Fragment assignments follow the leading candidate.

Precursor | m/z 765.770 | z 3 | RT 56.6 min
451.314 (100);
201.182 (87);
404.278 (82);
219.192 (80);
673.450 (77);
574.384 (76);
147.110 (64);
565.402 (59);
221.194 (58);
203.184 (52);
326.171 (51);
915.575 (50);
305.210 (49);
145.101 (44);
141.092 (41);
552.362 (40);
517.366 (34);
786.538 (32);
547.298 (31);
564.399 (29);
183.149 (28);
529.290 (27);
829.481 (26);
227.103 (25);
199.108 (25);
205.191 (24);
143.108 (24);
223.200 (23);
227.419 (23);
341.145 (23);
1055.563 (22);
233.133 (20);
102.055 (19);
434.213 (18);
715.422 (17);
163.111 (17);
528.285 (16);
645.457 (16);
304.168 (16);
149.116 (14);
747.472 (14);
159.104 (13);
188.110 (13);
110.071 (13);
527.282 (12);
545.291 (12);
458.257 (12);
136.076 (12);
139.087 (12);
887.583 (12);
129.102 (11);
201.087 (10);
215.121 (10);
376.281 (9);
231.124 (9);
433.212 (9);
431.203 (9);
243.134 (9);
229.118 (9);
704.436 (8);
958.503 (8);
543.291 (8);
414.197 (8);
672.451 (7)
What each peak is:
m/z 451.314: y1
m/z 404.278: b1
m/z 673.450: b4
m/z 574.384: b3
m/z 326.171: PLD internal
m/z 915.575: b6
m/z 305.210: intact tag
m/z 552.362: y2
m/z 517.366: b2
m/z 786.538: b5
m/z 341.145: PEN internal
m/z 1055.563: y6
m/z 102.055: immonium E
m/z 715.422: y3
m/z 528.285: y6^2+
m/z 645.457: a4
m/z 136.076: immonium Y
m/z 887.583: a6
m/z 376.281: a1
m/z 958.503: y5
Hits: {"(+304.21)-VIGVLEPLDPENYTK(+304.21)": "99%"}
Modified residues: an iTRAQ 8-plex tag on the N-terminus and an iTRAQ 8-plex tag on K15
Chemical formula: C91[13C]14H171N23[15N]2O31
Explained intensity: 41%
Backbone bonds with an ion: 11 of 14
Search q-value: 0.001

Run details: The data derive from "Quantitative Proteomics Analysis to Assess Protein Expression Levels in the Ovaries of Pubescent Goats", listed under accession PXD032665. The specimen is from Capra hircus. The proteins had been digested by trypsin. The experiment used Q Exactive HF as its mass spectrometer.